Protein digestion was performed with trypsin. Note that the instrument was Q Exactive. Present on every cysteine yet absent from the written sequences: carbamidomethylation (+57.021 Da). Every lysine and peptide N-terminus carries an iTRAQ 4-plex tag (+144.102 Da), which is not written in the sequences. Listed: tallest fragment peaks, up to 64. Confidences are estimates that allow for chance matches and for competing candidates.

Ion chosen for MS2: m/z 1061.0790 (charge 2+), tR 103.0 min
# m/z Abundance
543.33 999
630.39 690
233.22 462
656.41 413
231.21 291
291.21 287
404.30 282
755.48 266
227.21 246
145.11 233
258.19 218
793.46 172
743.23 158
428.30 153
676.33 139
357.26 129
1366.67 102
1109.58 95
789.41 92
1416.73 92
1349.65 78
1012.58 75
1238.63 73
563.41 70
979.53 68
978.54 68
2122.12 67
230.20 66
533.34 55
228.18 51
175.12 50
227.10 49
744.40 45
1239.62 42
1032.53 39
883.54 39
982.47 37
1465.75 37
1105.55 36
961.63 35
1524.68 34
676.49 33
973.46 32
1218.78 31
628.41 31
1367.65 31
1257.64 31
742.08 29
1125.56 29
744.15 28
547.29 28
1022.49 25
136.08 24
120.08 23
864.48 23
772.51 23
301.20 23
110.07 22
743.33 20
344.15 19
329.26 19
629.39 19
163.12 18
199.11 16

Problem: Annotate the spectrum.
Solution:
ion	m/z
Y immonium	136.08
tag ion	145.11
int. PE-CO	199.11
int. PE	227.10
a1	230.20
b1	258.19
y1	291.21
a2	329.26
b2	357.26
y2	404.30
b3	428.30
y3	533.34
b4	543.33
a5	628.41
y4	630.39
b5	656.41
b6	755.48
y5	793.46
b7	883.54
y8	978.54
b8	1012.58
y9	1109.58
y10	1238.63
y11-NH3	1349.65
y12	1465.75

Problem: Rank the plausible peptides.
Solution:
  LVADLVQEMGGAYPELK (confident)

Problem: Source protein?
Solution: Alanine--tRNA ligase (alaS, Q5F7C4), residues 333 to 349.